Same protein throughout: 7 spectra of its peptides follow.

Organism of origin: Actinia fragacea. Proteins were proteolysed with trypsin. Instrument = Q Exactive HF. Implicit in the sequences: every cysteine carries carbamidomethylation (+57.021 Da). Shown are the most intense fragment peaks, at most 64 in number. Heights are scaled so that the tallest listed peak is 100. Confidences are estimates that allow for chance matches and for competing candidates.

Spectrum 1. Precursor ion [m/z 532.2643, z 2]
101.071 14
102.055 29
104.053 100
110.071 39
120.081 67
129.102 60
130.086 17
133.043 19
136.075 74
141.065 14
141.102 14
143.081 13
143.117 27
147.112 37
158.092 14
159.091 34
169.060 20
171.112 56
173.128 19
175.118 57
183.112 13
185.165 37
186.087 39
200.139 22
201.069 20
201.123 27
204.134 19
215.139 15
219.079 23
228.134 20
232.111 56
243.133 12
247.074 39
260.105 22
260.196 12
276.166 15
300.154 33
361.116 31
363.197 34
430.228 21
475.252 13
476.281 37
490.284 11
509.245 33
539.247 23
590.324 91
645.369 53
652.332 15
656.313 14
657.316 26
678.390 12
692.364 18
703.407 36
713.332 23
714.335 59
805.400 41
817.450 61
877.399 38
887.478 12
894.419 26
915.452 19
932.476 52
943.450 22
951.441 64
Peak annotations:
  175.118 y1 +R
  276.166 y2 +T
  363.197 y3 +S
  476.281 y4 +L
  590.324 y5 +N
  703.407 y6 +L
  817.450 y7 +N
  932.476 y8 +D
  247.074 b2 +MD
  361.116 b3 +N
  158.092 y1-NH3
  915.452 y8-NH3
  219.079 a2
  104.053 imm. M
Sequence: MDNLNLSTR
Certainty: very strong
Close rivals: -

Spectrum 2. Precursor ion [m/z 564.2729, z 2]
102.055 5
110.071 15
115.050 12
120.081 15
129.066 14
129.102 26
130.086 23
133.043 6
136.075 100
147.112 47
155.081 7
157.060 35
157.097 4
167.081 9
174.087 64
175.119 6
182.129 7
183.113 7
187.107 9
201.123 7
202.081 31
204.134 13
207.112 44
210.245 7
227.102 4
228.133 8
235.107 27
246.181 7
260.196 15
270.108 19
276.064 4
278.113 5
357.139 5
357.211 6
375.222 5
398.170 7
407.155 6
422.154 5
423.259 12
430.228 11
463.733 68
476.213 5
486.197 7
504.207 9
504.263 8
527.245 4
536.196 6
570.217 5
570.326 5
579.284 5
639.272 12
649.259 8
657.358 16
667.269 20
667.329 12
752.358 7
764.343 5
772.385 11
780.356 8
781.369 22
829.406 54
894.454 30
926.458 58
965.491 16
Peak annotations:
  147.112 y1 +K
  260.196 y2 +I
  423.259 y3 +Y
  570.326 y4 +F
  657.358 y5 +S
  772.385 y6 +D
  829.406 y7 +G
  926.458 y8 +P
  463.733 y8++
  202.081 b2 +NS
  129.102 y1-H2O
  130.086 y1-NH3
  174.087 a2
  155.081 int PG
  270.108 int PGD
  357.139 int SPGD
  398.170 int SFY
  407.155 int GDSF
  504.207 int PGDSF
  667.269 int PGDSFY
  120.081 imm. F
  136.075 imm. Y
Sequence: NSPGDSFYIK
Certainty: very strong
Close rivals: -
Probable co-eluting peptide: YALNYEEVK (2+), giving b2 235.107, y2 246.181, y3 375.222, y4 504.263, y5 667.329, y6 781.369, y7 894.454, y8 965.491

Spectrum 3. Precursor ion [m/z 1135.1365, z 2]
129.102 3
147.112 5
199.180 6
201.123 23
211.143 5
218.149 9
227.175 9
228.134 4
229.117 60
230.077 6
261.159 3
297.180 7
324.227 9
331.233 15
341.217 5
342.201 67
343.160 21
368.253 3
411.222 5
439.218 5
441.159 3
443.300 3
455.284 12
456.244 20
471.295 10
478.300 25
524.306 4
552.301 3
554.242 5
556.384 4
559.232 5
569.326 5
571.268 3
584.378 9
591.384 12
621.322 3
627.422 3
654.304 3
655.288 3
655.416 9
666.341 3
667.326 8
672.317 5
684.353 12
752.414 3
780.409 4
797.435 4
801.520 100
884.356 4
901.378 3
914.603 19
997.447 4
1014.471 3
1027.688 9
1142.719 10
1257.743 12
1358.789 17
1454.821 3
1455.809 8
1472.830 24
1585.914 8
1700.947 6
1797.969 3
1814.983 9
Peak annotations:
  147.112 y1 +K
  218.149 y2 +A
  331.233 y3 +L
  478.300 y4 +F
  591.384 y5 +L
  801.520 y7 +PL
  914.603 y8 +I
  1027.688 y9 +I
  1142.719 y10 +D
  1257.743 y11 +D
  1358.789 y12 +T
  1472.830 y13 +N
  1585.914 y14 +L
  1700.947 y15 +D
  1814.983 y16 +N
  229.117 b2 +DI
  342.201 b3 +L
  455.284 b4 +L
  569.326 b5 +N
  684.353 b6 +D
  797.435 b7 +L
  129.102 y1-H2O
  1454.821 y13-H2O
  1455.809 y13-NH3
  1797.969 y16-NH3
  552.301 b5-NH3
  666.341 b6-H2O
  667.326 b6-NH3
  780.409 b7-NH3
  201.123 a2
  199.180 int IL-CO
  211.143 int IP
  227.175 int IL
  228.134 int LN
  230.077 int ND
  261.159 int LF
  324.227 int IIP
  341.217 int LLN
  343.160 int LND
  456.244 int LLND
  471.295 int PLLF
  584.378 int PLLFL
  655.416 int PLLFLA
Sequence: DILLNDLNTDDIIPLLFLAK
Certainty: very strong
Close rivals: -

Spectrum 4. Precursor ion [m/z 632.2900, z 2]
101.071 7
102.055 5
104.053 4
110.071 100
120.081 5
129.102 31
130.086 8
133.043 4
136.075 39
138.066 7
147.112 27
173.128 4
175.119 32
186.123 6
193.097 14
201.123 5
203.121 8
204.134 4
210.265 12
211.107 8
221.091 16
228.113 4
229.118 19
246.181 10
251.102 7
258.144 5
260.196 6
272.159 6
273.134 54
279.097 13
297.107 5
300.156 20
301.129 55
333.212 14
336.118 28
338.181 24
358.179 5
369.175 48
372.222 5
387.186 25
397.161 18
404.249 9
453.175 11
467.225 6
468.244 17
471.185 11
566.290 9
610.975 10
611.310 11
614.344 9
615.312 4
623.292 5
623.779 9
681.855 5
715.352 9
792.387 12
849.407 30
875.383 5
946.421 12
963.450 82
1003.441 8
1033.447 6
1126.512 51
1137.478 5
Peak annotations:
  175.119 y1 +R
  338.181 y2 +Y
  467.225 y3 +E
  566.290 y4 +V
  792.387 y6 +PE
  849.407 y7 +G
  963.450 y8 +N
  1126.512 y9 +Y
  301.129 b2 +HY
  946.421 y8-NH3
  397.161 b3-H2O
  273.134 a2
  623.779 parent-NH3++
  201.123 int EV-CO
  211.107 int EV-H2O
  229.118 int EV
  102.055 imm. E
  110.071 imm. H
  136.075 imm. Y
Sequence: HYNGPEVEYR
Certainty: very strong
Close rivals: -

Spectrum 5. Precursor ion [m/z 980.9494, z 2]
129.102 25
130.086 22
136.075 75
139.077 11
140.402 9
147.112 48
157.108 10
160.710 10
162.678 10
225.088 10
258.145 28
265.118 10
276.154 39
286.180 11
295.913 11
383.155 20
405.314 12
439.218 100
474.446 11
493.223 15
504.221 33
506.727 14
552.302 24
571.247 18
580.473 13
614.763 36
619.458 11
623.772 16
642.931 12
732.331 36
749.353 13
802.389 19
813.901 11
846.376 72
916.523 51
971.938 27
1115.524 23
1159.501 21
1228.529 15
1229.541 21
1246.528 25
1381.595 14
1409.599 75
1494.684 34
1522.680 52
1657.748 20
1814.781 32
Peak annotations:
  147.112 y1 +K
  276.154 y2 +E
  439.218 y3 +Y
  552.302 y4 +I
  802.389 y6 +SY
  1115.524 y9 +PSE
  504.221 b4
  732.331 b6 +EV
  846.376 b7 +N
  1159.501 b10 +PSE
  1246.528 b11 +S
  623.772 b11++
  1409.599 b12 +Y
  1522.680 b13 +I
  1814.781 b15 +YE
  129.102 y1-H2O
  130.086 y1-NH3
  258.145 y2-H2O
  506.727 b9-H2O++
  571.247 b10-H2O++
  1228.529 b11-H2O
  614.763 b11-H2O++
  1381.595 a12
  1494.684 a13
  971.938 parent-H2O++
  136.075 imm. Y
  1229.541 b11-H2O isotope
Sequence: RTMDEVNPSESYIYEK
Certainty: very strong
Close rivals: -

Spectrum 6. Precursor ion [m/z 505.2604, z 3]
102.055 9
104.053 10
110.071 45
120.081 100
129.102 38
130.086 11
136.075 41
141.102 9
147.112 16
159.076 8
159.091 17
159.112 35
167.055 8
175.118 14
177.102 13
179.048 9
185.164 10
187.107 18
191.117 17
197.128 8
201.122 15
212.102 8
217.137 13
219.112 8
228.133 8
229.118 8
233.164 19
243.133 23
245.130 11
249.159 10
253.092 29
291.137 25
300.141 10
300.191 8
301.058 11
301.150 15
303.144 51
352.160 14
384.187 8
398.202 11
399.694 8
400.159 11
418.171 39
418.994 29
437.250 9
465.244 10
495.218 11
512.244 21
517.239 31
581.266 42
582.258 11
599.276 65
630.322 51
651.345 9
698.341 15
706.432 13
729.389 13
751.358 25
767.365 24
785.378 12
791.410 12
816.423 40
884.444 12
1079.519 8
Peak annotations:
  303.144 y2 +HF
  418.171 y3 +D
  517.239 y4 +V
  630.322 y5 +L
  729.389 y6 +V
  816.423 y7 +S
  301.150 b3 +KGD
  398.202 b4 +P
  512.244 b5 +N
  599.276 b6 +S
  300.141 b6++
  698.341 b7 +V
  785.378 b8 +S
  884.444 b9 +V
  400.159 y3-H2O
  495.218 b5-NH3
  581.266 b6-H2O
  291.137 b6-H2O++
  767.365 b8-H2O
  384.187 b8-H2O++
  159.112 int SV-CO
  187.107 int SV
  212.102 int PN
  253.092 int DH
  300.191 int SVL
  352.160 int VDH
  465.244 int LVDH
  110.071 imm. H
  120.081 imm. F
Sequence: KGDPNSVSVLVDHF
Certainty: very strong
Close rivals: -

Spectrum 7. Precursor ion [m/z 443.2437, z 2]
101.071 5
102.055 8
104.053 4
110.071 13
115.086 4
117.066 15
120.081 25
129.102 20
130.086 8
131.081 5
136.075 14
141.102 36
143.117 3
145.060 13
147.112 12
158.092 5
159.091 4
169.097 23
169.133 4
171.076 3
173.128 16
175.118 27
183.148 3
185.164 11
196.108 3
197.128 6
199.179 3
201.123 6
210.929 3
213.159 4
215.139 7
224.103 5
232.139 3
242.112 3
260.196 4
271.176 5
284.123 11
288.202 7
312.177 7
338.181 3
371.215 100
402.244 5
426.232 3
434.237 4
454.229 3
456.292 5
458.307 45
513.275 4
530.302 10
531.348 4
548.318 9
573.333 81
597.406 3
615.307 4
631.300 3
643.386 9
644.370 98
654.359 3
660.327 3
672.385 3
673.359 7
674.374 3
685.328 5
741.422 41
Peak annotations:
  175.118 y1 +R
  288.202 y2 +L
  458.307 y4 +GL
  573.333 y5 +D
  644.370 y6 +A
  741.422 y7 +P
  371.215 y7++
  145.060 b2 +GS
  242.112 b3 +P
  158.092 y1-NH3
  271.176 y2-NH3
  224.103 b3-H2O
  117.066 a2
  434.237 parent-H2O++
  141.102 int PA-CO
  169.097 int PA
  284.123 int PAD
  454.229 int PADGL
Sequence: GSPADGLLR
Certainty: very strong
Close rivals: -

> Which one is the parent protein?
Tight junction protein ZO-1-like isoform X1 (LOC116307187, A0A6P8J083, Actinia tenebrosa).